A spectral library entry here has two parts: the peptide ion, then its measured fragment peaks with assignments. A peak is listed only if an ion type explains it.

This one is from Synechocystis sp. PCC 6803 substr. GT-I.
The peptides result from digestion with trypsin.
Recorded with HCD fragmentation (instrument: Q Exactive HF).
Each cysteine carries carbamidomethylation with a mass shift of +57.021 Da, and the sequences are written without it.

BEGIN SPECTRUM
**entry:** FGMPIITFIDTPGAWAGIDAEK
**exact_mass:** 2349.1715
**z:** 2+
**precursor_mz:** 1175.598
462.220/16% [y4]
546.275/26% [b5]
632.324/29% [y6]
703.362/30% [y7]
889.441/25% [y8]
1114.553/100% [y11]
1215.601/53% [y12]
1330.626/52% [y13]
1443.712/44% [y14]
1590.781/41% [y15]
1691.829/68% [y16]
1804.923/27% [y17]
END SPECTRUM
ID confidence: confident

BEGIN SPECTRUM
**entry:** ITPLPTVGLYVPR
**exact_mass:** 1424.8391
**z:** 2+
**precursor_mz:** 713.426
171.113/3% [internal GL]
175.119/1% [y1]
181.097/5% [internal TP-H2O]
183.150/41% [internal PL-CO]
187.144/12% [a2]
197.129/1% [b2-H2O]
199.108/10% [internal TP]
211.144/21% [internal PL]
215.139/11% [b2]
272.172/3% [y2]
280.166/3% [internal PTV-H2O]
294.181/10% [b3-H2O]
298.177/2% [internal PTV]
312.192/7% [b3]
397.282/2% [a4]
425.275/3% [b4]
468.279/2% [internal PTVGL]
501.293/49% [y9++]
534.305/5% [y4]
557.835/6% [y10++]
606.362/2% [y11++]
647.389/3% [y5]
704.408/24% [y6]
803.480/11% [y7]
904.526/7% [y8]
1001.578/100% [y9]
1211.716/24% [y11]
END SPECTRUM
ID confidence: confident